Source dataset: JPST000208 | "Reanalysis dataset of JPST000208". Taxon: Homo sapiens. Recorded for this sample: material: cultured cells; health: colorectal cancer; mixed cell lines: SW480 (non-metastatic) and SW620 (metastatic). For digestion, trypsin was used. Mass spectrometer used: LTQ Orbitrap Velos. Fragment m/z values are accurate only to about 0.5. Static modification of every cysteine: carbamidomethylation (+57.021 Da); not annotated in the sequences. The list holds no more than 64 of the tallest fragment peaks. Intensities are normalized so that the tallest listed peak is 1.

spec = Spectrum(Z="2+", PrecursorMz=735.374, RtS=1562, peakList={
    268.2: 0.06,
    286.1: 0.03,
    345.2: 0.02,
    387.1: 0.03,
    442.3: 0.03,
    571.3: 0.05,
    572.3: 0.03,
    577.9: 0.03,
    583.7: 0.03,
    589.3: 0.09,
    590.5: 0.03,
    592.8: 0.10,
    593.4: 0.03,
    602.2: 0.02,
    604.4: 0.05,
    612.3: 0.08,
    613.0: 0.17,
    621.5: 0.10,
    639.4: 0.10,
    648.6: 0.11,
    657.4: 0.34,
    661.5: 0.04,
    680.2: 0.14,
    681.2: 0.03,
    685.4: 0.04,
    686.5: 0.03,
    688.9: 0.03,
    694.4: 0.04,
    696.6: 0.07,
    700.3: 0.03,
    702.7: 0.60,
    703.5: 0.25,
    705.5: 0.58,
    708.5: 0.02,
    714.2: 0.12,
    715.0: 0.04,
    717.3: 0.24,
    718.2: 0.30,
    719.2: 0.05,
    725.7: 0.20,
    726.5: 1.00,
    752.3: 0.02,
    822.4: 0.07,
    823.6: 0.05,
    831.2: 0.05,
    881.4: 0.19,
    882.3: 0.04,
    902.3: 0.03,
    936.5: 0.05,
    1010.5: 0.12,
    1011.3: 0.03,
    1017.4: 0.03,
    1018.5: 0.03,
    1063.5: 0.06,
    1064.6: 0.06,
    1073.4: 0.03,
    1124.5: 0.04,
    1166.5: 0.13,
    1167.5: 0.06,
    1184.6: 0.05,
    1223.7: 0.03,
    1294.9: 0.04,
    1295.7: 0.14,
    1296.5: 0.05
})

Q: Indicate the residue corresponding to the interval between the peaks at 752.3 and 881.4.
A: Delta = 129.1; match: glutamate (E) (residue mass 129.0).

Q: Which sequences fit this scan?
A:
1. [Gln->pyro-Glu]-QRELEIEERER [confident, 99%]

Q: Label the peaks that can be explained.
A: {"589.3": "y4", "718.2": "y5 +E", "680.2": "y10^2", "268.2": "b2 +[Gln->pyro-Glu]-QR", "639.4": "b5 +ELE", "752.3": "b6 +I", "881.4": "b7 +E", "1010.5": "b8 +E", "1166.5": "b9 +R", "1295.7": "b10 +E", "648.6": "b10^2", "286.1": "y2-H2O", "442.3": "y3-H2O", "571.3": "y4-H2O", "700.3": "y5-H2O", "1184.6": "y9-H2O", "592.8": "y9-H2O^2", "726.5": "prec-H2O^2", "590.5": "y4 13C", "719.2": "y5 13C", "882.3": "b7 13C", "1011.3": "b8 13C", "1167.5": "b9 13C", "1296.5": "b10 13C"}